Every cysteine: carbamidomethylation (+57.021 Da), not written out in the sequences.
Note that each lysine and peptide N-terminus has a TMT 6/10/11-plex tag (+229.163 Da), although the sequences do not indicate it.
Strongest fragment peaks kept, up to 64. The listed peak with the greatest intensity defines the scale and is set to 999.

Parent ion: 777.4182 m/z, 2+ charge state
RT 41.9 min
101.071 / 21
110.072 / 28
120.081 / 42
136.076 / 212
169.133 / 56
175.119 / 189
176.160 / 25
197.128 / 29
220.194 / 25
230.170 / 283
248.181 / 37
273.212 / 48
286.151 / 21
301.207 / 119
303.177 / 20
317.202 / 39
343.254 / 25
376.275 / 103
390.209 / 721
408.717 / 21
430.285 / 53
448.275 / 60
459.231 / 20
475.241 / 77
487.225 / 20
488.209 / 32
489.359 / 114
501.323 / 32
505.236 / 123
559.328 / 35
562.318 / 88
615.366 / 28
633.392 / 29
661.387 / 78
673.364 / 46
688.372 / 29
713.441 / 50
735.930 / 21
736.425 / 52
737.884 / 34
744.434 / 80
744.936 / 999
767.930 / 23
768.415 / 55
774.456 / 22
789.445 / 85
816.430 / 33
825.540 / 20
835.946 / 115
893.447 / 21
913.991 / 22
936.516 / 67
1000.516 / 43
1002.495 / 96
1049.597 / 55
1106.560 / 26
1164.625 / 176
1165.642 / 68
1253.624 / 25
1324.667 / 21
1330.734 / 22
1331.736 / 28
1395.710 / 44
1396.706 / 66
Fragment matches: 101.071 is imm(Q), 120.081 is imm(F), 175.119 is y1, 230.170 is intact tag, 273.212 is a1, 286.151 is y2-NH3, 301.207 is b1, 303.177 is y2, 390.209 is y3, 448.275 is b2, 487.225 is y4-H2O, 488.209 is y4-NH3, 505.236 is y4, 562.318 is b3, 633.392 is a4, 661.387 is b4, 768.415 is p-H2O 2+, 789.445 is b5, 893.447 is y7, 936.516 is b6, 1049.597 is b7, 1106.560 is y9, 1164.625 is b8, 1253.624 is y10
Call: AFNVQFLDSQR (very strong)
Mods: only the fixed ones; Chemical formula: C67[13C]4H109N18[15N]O20; Calculated monoisotopic mass: 1552.8201 Da; Error: +1.1 ppm; Intensity explained: 45%; From protein: Single-stranded DNA-binding protein (DQK91_13305, A0A6P1ZJ08); Residues: 102-112; Species: Oceanidesulfovibrio marinus; Stretches of unproven order: none

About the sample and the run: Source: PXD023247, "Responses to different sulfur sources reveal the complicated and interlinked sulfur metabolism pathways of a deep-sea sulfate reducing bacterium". The material is from Oceanidesulfovibrio marinus. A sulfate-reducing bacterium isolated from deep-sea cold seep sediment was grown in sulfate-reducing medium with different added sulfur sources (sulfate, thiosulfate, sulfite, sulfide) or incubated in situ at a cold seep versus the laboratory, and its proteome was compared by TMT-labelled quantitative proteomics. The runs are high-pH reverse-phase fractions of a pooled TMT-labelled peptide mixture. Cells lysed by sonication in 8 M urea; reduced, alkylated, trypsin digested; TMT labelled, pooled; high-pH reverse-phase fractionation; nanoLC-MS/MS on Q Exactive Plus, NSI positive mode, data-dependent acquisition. Recorded for this sample: run type: fraction series; strain: CS1; material: cells. Proteins were subjected to digestion with trypsin. The fragmentation method was HCD, and the measurements were made on Q Exactive Plus.